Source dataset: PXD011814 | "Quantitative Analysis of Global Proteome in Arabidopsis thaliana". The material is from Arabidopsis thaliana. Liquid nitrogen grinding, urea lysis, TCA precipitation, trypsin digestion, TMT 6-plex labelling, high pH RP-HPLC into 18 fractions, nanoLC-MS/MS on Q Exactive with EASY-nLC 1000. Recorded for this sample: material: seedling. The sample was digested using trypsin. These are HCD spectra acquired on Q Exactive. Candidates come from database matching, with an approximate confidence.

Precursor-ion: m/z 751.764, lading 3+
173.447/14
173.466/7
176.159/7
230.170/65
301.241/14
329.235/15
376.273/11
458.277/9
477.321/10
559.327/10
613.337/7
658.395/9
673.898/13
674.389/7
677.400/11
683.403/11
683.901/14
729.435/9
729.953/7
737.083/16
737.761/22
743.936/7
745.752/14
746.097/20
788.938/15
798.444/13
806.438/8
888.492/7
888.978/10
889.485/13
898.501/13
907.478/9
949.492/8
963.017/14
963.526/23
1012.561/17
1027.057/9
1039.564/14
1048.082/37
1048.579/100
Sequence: [TMT6plex]-VETVTETK[TMT6plex]TEAETK[TMT6plex]
Probability: 99%
Modified residues: a TMT 6/10/11-plex tag on the N-terminus, a TMT 6/10/11-plex tag on K8 and a TMT 6/10/11-plex tag on K14
Calculated mass: 2252.2720 Da
Share of listed intensity explained: 56%
Precursor neutral mass: 2252.270 Da
Residues the ladder does not order: T5-E6, T7-K8, A11-E12
Explained peaks: {"y1": 376.273, "y2": 477.321, "y4": 677.400, "y5": 806.438, "y6": 907.478, "y8++": 683.403, "y10++": 798.444, "y12++": 898.501, "y13++": 963.017, "b1": 329.235, "b2": 458.277, "b3": 559.327, "b4": 658.395, "b6": 888.492, "b8++": 673.898, "b10++": 788.938, "b12++": 888.978, "y6-H2O": 889.485, "y8-H2O++": 674.389, "a1": 301.241, "p-H2O+++": 745.752, "p-NH3+++": 746.097, "tag ion": 230.170, "y8++ isotope": 683.901, "y13++ isotope": 963.526}